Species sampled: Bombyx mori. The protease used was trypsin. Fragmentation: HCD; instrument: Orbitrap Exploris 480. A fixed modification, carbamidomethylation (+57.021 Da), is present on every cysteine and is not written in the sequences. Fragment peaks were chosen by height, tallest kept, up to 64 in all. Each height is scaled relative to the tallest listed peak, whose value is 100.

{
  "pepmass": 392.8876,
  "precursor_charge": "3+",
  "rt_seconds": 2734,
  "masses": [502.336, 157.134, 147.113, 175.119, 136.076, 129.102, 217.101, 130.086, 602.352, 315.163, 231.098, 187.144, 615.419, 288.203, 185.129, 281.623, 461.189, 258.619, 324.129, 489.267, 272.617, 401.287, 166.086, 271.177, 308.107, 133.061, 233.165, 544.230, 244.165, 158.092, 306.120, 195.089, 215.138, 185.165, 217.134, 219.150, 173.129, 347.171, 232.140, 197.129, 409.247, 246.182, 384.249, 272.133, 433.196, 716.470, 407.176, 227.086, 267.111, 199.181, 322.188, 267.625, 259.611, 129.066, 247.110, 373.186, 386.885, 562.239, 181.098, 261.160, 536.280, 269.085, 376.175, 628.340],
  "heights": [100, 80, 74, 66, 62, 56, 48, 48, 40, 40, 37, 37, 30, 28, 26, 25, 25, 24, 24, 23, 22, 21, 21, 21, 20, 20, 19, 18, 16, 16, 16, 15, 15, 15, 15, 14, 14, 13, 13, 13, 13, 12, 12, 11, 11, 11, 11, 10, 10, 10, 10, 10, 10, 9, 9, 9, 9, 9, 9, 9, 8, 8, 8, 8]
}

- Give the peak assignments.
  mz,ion
175.119,y1
288.203,y2
401.287,y3
502.336,y4
615.419,y5
716.470,y6
195.089,b2
324.129,b3
461.189,b4
231.098,b4++
562.239,b5
281.623,b5++
158.092,y1-NH3
271.177,y2-NH3
306.120,b3-H2O
544.230,b5-H2O
272.617,b5-H2O++
433.196,a4
386.885,parent-H2O+++

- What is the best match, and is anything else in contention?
  HGEHTITILR
ID confidence: very strong